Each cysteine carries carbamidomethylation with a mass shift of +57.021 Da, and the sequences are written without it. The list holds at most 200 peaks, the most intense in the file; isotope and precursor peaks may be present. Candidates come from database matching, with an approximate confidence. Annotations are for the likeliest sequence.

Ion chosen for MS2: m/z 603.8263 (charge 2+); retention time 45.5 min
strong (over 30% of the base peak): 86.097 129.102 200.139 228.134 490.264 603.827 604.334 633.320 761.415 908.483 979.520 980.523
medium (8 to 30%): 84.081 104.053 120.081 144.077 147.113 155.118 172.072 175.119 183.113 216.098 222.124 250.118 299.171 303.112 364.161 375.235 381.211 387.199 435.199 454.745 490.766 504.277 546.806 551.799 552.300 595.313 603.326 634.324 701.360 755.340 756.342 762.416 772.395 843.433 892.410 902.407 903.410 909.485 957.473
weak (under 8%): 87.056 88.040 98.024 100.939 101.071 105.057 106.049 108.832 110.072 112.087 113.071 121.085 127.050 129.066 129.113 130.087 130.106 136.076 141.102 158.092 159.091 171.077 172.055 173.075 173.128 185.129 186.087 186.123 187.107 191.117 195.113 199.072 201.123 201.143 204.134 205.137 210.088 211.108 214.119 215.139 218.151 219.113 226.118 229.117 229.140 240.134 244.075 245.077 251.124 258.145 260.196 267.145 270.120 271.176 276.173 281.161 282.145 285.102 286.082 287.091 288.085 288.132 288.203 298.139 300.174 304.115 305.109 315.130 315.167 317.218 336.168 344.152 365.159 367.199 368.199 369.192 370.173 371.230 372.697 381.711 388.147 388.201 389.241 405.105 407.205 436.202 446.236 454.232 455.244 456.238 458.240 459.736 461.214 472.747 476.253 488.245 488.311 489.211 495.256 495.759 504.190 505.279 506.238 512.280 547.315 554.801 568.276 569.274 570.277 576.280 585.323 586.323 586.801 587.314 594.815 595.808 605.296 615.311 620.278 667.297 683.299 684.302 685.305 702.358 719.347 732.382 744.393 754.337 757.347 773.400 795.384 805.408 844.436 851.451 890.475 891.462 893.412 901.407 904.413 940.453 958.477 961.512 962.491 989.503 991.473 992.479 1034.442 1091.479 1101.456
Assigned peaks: 175.12 [y1+], 288.20 [y2+], 375.24 [y3+], 504.28 [y4+], 633.32 [y5+], 761.42 [y6+], 381.21 [y6++], 908.48 [y7+], 454.75 [y7++], 979.52 [y8+], 490.26 [y8++], 546.81 [y9++], 228.13 [b2+], 299.17 [b3+], 446.24 [b4+], 158.09 [y1-NH3+], 615.31 [y5-H2O+], 744.39 [y6-NH3+], 372.70 [y6-NH3++], 890.48 [y7-H2O+], 891.46 [y7-NH3+], 961.51 [y8-H2O+], 962.49 [y8-NH3+], 211.11 [b2-NH3+], 281.16 [b3-H2O+], 282.15 [b3-NH3+], 87.06 [a1+], 200.14 [a2+], 271.18 [a3+], 595.31 [prec-NH3++], 603.83 [prec++], 173.13 [int(SI-CO)], 183.11 [int(SI-H2O)], 185.13 [int(IA)], 191.12 [int(AF-CO)], 201.12 [int(SI)], 219.11 [int(AF)], 240.13 [int(KE-H2O)], 258.15 [int(KE)], 276.17 [int(FK)], 476.25 [int(AFKE)], 84.08 [immonium K-NH3], 86.10 [immonium L/I], 112.09 [immonium R-NH3], 120.08 [immonium F], 129.11 [immonium R], 121.09 [immonium F 13C], 201.14 [a2+ 13C], 229.14 [b2+ 13C], 300.17 [b3+ 13C], 381.71 [y6++ 13C], 455.24 [y7++ 13C], 490.77 [y8++ 13C], 505.28 [y4+ 13C], 634.32 [y5+ 13C], 762.42 [y6+ 13C], 909.49 [y7+ 13C], 980.52 [y8+ 13C]
Assignment: NIAFKEESIR
Est. probability: 99%
Runners-up: nothing close
Molecular formula: C53H87N15O17
Precursor error: -2.0 ppm
Matched intensity: 52%
Bond coverage: 9 of 9
From protein: Putative cationic outer membrane protein OmpH (PBR_2906, D8DT43)
Protein positions: 97-106
Observed mass: 1205.638 Da
Order not shown by the fragments: none
Likely also present: NGMFADNSYGK/2 at m/z 602.26, with 147.11 [y1+], 172.07 [b2+], 204.13 [y2+], 303.11 [b3+], 367.20 [y3+], 454.23 [y4+], 568.28 [y5+], 683.30 [y6+], 754.34 [y7+], 901.41 [y8+]

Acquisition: In terms of species, the sample is from Segatella baroniae B14. Proteins were digested with trypsin. Measured on Q Exactive HF (HCD).